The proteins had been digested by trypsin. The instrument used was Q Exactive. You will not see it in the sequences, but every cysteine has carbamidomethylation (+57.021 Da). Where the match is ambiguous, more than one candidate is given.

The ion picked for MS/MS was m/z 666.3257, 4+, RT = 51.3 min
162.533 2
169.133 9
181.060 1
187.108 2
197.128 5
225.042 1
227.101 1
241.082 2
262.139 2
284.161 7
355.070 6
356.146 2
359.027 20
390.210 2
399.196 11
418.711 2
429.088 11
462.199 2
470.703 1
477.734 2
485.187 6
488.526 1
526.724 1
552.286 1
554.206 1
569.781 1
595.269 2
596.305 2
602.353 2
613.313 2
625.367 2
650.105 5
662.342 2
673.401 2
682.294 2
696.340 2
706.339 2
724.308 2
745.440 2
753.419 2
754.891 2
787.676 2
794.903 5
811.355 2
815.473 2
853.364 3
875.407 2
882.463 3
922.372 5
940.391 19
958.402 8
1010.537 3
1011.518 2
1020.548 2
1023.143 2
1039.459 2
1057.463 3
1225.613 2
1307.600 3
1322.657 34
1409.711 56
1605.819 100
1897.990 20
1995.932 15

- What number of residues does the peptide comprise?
  A total of 23 residues.

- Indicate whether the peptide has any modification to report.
  No, there is none to report.

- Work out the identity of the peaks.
  - y2, 262.139
- y3, 399.196
- y5, 625.367
- y6, 753.419
- y7, 882.463
- y8, 1010.537
- y10, 1225.613
- y10²⁺, 613.313
- y11, 1322.657
- y12, 1409.711
- y13²⁺, 754.891
- y14, 1605.819
- y20⁴⁺, 569.781
- b8, 958.402
- b9, 1057.463
- y12-H2O²⁺, 696.340
- y14-NH3²⁺, 794.903
- b2-H2O, 241.082
- b5-H2O, 595.269
- b6-H2O, 724.308
- b7-H2O, 853.364
- b8-H2O, 940.391
- b8-H2O²⁺, 470.703
- b9-H2O, 1039.459
- VP-CO internal, 169.133
- SV internal, 187.108
- VP internal, 197.128
- PE internal, 227.101
- SVP internal, 284.161
- PEE internal, 356.146
- PEEE internal, 485.187
- PVSPSQ internal, 596.305

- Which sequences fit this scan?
  EEKPEEESVPVSPSQQEQLIHDK
Confidence: secure